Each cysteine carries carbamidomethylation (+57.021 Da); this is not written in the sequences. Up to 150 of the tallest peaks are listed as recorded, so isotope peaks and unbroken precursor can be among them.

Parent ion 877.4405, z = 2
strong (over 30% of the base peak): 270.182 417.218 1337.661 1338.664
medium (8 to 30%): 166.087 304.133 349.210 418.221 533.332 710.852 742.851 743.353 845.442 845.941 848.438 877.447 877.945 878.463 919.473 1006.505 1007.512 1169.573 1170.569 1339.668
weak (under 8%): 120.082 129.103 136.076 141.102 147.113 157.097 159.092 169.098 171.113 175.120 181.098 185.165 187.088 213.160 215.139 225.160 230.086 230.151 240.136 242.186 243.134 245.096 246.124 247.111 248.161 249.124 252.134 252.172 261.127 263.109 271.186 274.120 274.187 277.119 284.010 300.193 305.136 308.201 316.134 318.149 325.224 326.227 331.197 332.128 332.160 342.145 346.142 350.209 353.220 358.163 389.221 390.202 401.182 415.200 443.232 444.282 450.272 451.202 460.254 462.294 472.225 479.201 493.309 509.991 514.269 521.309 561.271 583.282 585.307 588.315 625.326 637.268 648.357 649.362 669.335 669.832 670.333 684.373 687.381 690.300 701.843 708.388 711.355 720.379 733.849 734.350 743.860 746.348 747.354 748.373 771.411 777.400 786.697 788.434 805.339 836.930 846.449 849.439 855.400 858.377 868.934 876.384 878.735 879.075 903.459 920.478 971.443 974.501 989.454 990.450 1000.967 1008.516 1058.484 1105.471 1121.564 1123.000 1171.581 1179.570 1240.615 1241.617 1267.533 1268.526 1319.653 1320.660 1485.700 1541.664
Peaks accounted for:
- 147.113: y1 +K
- 248.161: y2 +T
- 349.210: y3 +T
- 462.294: y4 +L
- 533.332: y5 +A
- 648.357: y6 +D
- 777.400: y7 +E
- 848.438: y8 +A
- 919.473: y9 +A
- 1006.505: y10 +S
- 1169.573: y11 +Y
- 1240.615: y12 +A
- 1337.661: y13 +P
- 669.335: y13^2+
- 742.851: y14^2+ +M[Oxidation]
- 171.113: b2 +LG
- 270.182: b3 +V
- 417.218: b4 +M[Oxidation]
- 514.269: b5 +P
- 585.307: b6 +A
- 748.373: b7 +Y
- 129.103: y1-18
- 230.151: y2-18
- 331.197: y3-18
- 444.282: y4-18
- 1319.653: y13-18
- 710.852: y14-64^2+
- 733.849: y14-18^2+
- 252.172: b3-18
- 353.220: b4-64
- 450.272: b5-64
- 521.309: b6-64
- 684.373: b7-64
- 771.411: b8-64
- 242.186: a3
- 389.221: a4
- 720.379: a7
- 845.442: precursor-64^2+
- 868.934: precursor-17^2+
- 141.102: int. PA-28
- 157.097: int. GV
- 169.098: int. PA
- 215.139: int. LT
- 245.096: int. M[Oxidation]P
- 247.111: int. VM[Oxidation]
- 304.133: int. GVM[Oxidation]
- 316.134: int. M[Oxidation]PA
- 332.160: int. PAY
- 415.200: int. VM[Oxidation]PA
- 479.201: int. M[Oxidation]PAY
- 561.271: int. PAYSAA
- 136.076: Imm-Y
- 271.186: b3 13C
- 305.136: int. GVM[Oxidation] 13C
- 418.221: b4 13C
- 649.362: y6 13C
- 669.832: y13^2+ 13C
- 670.333: y13^2+ 13C2
- 711.355: y14-64^2+ 13C
- 734.350: y14-18^2+ 13C
- 743.353: y14^2+ 13C
- 743.860: y14^2+ 13C2
- 845.941: precursor-64^2+ 13C
- 846.449: precursor-64^2+ 13C2
- 849.439: y8 13C
- 920.478: y9 13C
- 1007.512: y10 13C
- 1008.516: y10 13C2
- 1170.569: y11 13C
- 1171.581: y11 13C2
- 1241.617: y12 13C
- 1320.660: y13-18 13C
- 1338.664: y13 13C
- 1339.668: y13 13C2
Sequence: LGVM[Oxidation]PAYSAAEDALTTK - high, 99%
Modifications: oxidation on M4 | Calculated mass: 1752.8604 Da | Error: +3.4 ppm | Protein: Ketimine reductase mu-crystallin (CRYM, Q14894) | Species: Homo sapiens | Precursor neutral mass: 1752.866 Da | Order taken from the database: L1-G2

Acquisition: The biological source of the sample is Homo sapiens. Fragment ions were generated by HCD.